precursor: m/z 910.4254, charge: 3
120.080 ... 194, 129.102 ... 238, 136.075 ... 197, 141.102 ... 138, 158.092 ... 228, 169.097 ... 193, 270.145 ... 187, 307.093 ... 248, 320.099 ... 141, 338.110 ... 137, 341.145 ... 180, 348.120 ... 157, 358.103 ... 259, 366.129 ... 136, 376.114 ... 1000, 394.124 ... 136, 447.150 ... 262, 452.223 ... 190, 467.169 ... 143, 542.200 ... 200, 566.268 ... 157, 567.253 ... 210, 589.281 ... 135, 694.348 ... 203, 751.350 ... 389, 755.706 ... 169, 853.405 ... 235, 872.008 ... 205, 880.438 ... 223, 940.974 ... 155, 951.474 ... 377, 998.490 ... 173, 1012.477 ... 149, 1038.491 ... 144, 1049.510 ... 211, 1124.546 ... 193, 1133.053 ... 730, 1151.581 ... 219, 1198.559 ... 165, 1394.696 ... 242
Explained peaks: 452.223 y3, 566.268 y4, 880.438 y6, 951.474 y7, 1151.581 y9, 1394.696 y11, 940.974 y17 2+, 998.490 y18 2+, 1133.053 y21 2+, 307.093 b2, 394.124 b3, 158.092 y1-NH3, 1124.546 y21-NH3 2+, 376.114 b3-H2O, 447.150 b4-H2O, 366.129 a3, 141.102 int(AP-CO), 169.097 int(AP), 270.145 int(PAT), 136.075 imm. Y
Top hit: (fo)-YDSAPATDGSGTALGWTVAWKNNYR, 0.40
Observed mass: 2728.254 Da

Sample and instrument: The specimen is from Mus musculus. The sample: material: keratinocytes; genotype: Cre-inducible TurboID-MAP3K1 transgenic. Protein digestion was performed with trypsin. Recorded with HCD fragmentation (instrument: Orbitrap Eclipse).